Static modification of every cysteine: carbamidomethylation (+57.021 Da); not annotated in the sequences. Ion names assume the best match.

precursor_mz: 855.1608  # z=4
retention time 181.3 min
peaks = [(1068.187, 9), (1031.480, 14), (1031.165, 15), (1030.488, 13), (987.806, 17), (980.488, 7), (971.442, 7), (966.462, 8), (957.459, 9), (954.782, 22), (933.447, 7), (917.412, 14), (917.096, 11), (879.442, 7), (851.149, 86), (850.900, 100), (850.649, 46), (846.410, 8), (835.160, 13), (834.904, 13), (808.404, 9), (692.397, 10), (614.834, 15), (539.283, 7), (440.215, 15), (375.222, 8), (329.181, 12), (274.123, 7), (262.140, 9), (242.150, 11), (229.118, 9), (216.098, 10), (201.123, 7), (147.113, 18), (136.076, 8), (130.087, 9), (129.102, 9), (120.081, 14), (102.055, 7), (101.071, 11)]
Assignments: 101.07 a1, 102.06 E immonium, 120.08 F immonium, 129.10 y1-18, 130.09 y1-17, 136.08 Y immonium, 147.11 y1, 201.12 internal SL, 216.10 b2, 229.12 internal LD, 242.15 internal LQ, 262.14 y2, 329.18 b3, 375.22 y3, 440.22 b4-17, 539.28 b5-17, 692.40 y6, 850.65 precursor-18^4+, 850.90 precursor-17^4+, 851.15 precursor-17^4+ M+1, 917.10 y23^3+, 954.78 y24^3+, 957.46 y16-17^2+, 987.81 y25^3+, 1030.49 y26^3+, 1068.19 y27^3+
Sequences that fit:
  QSLQVIESAMERDRYM[Oxidation]SPMEAQEFGILDK, unlikely
  QSLQVIESAM[Oxidation]ERDRYMSPMEAQEFGILDK, unlikely
  QSLQVIESAMERDRYMSPM[Oxidation]EAQEFGILDK, unlikely
The site of the modification is ambiguous.
Species: Homo sapiens | Neutral mass: 3416.614 Da

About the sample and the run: Sample source (organism): Homo sapiens. Recorded for this sample: material: colorectal tissue, microdissected cells (FFPE); clinical group: adenoma. Digested with trypsin. For these spectra the fragmentation method was HCD.